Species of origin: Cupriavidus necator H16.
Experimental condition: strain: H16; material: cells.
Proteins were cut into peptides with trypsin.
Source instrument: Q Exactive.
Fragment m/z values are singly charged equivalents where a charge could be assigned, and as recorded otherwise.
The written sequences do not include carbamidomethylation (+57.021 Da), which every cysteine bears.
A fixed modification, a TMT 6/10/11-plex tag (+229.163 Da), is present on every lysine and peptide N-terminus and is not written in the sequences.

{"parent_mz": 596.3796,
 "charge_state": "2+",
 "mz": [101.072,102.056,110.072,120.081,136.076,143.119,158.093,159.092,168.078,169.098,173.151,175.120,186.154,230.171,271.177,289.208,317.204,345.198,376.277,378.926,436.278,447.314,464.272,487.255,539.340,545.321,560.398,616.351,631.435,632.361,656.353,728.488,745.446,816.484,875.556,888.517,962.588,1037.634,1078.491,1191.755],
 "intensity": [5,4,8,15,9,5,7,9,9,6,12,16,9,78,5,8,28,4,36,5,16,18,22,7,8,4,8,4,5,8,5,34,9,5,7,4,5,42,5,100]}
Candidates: {"SFPALAK": "70%", "SFPAIAK": "25%"}
Mass alone cannot separate the I and L versions.
Observed mass: 1190.745 Da
Peak identities (first sequence):
ion	m/z
p	1191.755
intact tag	230.171
y1	376.277
y5	728.488
b1	317.204
b2	464.272
y2	447.314
a2	436.278
imm. F	120.081
b5	745.446
a1	289.208
y3	560.398
b4	632.361
y6	875.556
y4	631.435
b6	816.484